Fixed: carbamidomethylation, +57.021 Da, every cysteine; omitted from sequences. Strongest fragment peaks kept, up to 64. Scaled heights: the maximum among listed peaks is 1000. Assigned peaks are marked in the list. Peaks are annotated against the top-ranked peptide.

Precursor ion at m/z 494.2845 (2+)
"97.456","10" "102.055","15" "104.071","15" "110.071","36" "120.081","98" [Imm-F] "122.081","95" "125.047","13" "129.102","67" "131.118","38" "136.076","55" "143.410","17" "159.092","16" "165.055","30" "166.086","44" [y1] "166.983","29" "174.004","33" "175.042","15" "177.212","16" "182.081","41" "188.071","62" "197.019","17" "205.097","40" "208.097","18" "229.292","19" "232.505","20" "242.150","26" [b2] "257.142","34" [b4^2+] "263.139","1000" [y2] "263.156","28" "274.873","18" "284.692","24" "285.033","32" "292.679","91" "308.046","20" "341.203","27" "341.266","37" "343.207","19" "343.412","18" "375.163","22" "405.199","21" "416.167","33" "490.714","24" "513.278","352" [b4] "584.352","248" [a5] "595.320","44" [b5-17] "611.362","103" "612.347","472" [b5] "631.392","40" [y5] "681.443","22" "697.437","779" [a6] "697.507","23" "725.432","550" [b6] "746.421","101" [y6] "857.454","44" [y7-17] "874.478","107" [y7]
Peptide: LQDRVIPF (secure, 99%)
Molecular formula: C46H74N12O12 | Calculated mass: 986.5549 Da | Intensity explained: 75% | From protein: Evolutionarily conserved signaling intermediate in Toll pathway, mitochondrial (CELE_Y17G9B.5, Q9N580) | Species: Caenorhabditis elegans | Observed mass: 986.554 Da | Residues whose order the peaks leave open: none

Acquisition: The specimen is from Caenorhabditis elegans. Sample conditions: strain: syp-4::ha(ie29); gfp::cosa-1(meIs8); genotype: HA-tagged SYP-4, GFP-tagged COSA-1; material: meiotic nuclei from germline; time: young adult (48 hours after L1); medium: peptone-enriched nematode growth medium with E. coli OP50; treatment: bait: anti-HA antibody (SYP-4::HA); extract: anti-HA immunoprecipitation, in-gel digestion. Digestion: chymotrypsin.